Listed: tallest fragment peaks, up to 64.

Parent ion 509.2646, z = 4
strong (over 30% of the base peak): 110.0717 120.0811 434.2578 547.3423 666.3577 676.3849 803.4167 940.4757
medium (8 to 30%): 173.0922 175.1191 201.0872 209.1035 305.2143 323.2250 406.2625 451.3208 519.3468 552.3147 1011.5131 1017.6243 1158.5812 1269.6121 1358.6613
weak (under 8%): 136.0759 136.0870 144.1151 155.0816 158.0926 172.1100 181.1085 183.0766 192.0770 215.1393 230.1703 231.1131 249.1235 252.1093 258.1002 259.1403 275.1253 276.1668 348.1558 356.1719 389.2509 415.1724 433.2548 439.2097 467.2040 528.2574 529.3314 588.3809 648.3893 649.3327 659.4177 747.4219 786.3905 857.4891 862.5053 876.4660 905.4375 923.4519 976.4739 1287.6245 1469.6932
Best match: [+304.2071]-ELEAEFAHHNYLTR (prob. 0.99)
Elemental formula: C85[13C]7H137N23[15N]2O27
Theoretical neutral mass: 2033.0291 Da
Mass error: +0.1 ppm
Bond coverage: 13 of 13
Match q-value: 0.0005
Fragment matches: {"110.07": "imm. H", "120.08": "imm. F", "136.08": "imm. Y", "158.09": "y1-NH3", "173.09": "internal EA-CO", "175.12": "y1", "181.11": "internal AH-CO", "183.08": "internal EA-H2O", "201.09": "internal EA", "209.10": "internal AH", "215.14": "internal LT", "252.11": "internal HN", "259.14": "y2-NH3", "275.13": "internal HH", "276.17": "y2", "305.21": "intact tag", "348.16": "internal AEF", "356.17": "internal FAH", "389.25": "y3", "406.26": "a1", "415.17": "internal HNY", "434.26": "b1", "519.35": "a2", "528.26": "internal HNYL", "529.33": "b2-H2O", "547.34": "b2", "552.31": "y4", "648.39": "a3", "649.33": "y5-NH3", "666.36": "y5", "676.38": "b3", "747.42": "b4", "786.39": "y6-NH3", "803.42": "y6", "876.47": "b5", "923.45": "y7-NH3", "940.48": "y7", "1011.51": "y8", "1158.58": "y9", "1269.61": "y10-H2O", "1287.62": "y10", "1358.66": "y11", "1469.69": "y12-H2O"}

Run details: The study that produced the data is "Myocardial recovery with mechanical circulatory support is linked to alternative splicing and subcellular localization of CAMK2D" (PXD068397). In terms of species, the sample is from Homo sapiens. The enzyme used for digestion was trypsin. Data acquired on Q Exactive HF-X. Multiply charged fragments may be listed at their singly charged m/z, since the data were charge-deconvoluted.